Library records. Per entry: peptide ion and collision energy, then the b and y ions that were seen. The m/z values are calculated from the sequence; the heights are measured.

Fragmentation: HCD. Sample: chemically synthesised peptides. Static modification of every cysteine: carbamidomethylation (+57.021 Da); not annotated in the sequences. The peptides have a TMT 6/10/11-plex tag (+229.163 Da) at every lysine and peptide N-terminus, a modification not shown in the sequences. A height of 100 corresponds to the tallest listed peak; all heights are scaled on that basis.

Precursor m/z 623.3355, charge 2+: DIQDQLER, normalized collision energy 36
175.119 67 y1
304.162 6 y2
345.197 43 b1
417.246 6 y3
458.281 25 b2
545.304 91 y4
586.340 30 b3
660.331 8 y5
701.367 100 b4
788.390 12 y6
829.425 48 b5
901.474 42 y7
942.509 17 b6
1071.552 23 b7

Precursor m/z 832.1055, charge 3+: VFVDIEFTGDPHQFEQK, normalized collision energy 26
329.239 6 b1
376.276 6 y1
504.334 6 y2
523.285 6 y6²⁺
571.811 100 y7²⁺
633.377 6 y3
690.402 11 b4
780.445 17 y4
908.504 11 y5
932.529 11 b6
1352.694 28 b10

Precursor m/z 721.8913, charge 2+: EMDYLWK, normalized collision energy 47
359.213 46 b1
376.276 30 y1
490.253 11 b2
562.355 19 y2
605.280 100 b3
675.439 5 y3
768.344 22 b4
838.502 3 y4
881.428 5 b5

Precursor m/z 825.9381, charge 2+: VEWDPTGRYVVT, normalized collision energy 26
219.134 1 y2
329.239 9 b1
458.281 10 b2
585.809 6 b8²⁺
644.361 3 b3
667.341 3 b9²⁺
716.875 12 b10²⁺
759.387 99 b4
766.409 36 b11²⁺
795.436 10 y7
892.489 100 y8
957.488 1 b6
1007.516 3 y9
1193.595 10 y10
1322.638 11 y11
1432.742 2 b10

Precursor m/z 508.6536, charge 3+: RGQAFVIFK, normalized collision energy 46
193.639 7 b1²⁺
222.150 11 b2²⁺
286.179 27 b3²⁺
321.698 35 b4²⁺
376.276 76 y1
386.271 14 b1
395.232 54 b5²⁺
443.293 27 b2
444.766 14 b6²⁺
523.344 100 y2
571.351 21 b3
636.428 35 y3
642.388 38 b4
735.497 7 y4
789.457 37 b5
882.565 1 y5
888.525 12 b6
1001.609 2 b7

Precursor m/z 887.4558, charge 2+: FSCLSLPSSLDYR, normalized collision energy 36
175.119 15 y1
338.182 100 y2
377.239 12 b1
453.209 2 y3
464.271 6 b2
566.293 1 y4
624.301 12 b3
653.325 1 y5
737.385 12 b4
824.417 33 b5
837.410 16 y7
937.501 26 b6
950.494 4 y8
1037.526 9 y9
1121.586 2 b8
1150.610 4 y10
1208.618 2 b9
1310.641 5 y11
1321.702 1 b10
1397.673 12 y12
1436.729 15 b11
1599.793 4 b12

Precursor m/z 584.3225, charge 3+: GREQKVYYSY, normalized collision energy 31
182.081 86 y1
222.150 21 b2²⁺
269.113 100 y2
286.671 21 b3²⁺
350.701 7 b4²⁺
432.177 21 y3
529.330 21 b5²⁺
572.335 14 b3
578.864 50 b6²⁺
595.240 7 y4
660.395 71 b7²⁺
700.394 14 b4
741.927 43 b8²⁺
785.443 21 b9²⁺

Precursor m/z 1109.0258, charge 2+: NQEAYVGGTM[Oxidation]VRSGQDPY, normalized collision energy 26
601.314 3 b3
672.351 3 b4
835.415 3 b5
934.483 6 b6
969.962 100 b16²⁺

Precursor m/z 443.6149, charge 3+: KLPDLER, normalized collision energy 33
175.119 38 y1
294.218 15 b1²⁺
304.162 1 y2
315.166 2 y5²⁺
350.760 18 b2²⁺
417.246 38 y3
456.800 100 b4²⁺
513.342 19 b5²⁺
532.273 2 y4
577.863 33 b6²⁺
629.325 14 y5
742.409 3 y6